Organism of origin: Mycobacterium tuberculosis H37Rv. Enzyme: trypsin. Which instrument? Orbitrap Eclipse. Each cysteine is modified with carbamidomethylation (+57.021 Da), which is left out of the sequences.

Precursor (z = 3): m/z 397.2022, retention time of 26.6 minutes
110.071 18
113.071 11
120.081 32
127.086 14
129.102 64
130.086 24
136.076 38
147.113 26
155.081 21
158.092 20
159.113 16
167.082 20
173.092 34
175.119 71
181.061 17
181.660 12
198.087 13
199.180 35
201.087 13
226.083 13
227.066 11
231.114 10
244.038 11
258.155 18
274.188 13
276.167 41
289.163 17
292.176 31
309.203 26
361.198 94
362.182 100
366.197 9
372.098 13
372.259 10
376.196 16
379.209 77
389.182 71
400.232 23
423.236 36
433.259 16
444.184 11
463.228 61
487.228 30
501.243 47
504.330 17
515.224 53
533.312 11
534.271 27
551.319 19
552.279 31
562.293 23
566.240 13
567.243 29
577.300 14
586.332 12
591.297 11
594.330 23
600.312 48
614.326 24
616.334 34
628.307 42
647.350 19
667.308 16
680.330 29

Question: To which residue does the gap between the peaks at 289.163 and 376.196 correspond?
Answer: The spacing of 87.033 matches serine (S), whose residue mass is 87.032.

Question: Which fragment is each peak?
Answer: y(1) at 175.119; y(3) at 289.163; y(4) at 376.196; y(5) at 463.228; y(6) at 562.293; b(4) at 444.184; b(5) at 515.224; b(6) at 628.307; y(1)-NH3 at 158.092; a(5) at 487.228; a(6) at 600.312

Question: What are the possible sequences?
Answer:
1. RDDGAIVSSGGR, confident

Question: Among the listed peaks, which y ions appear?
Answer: y1, y3, y4, y5 and y6.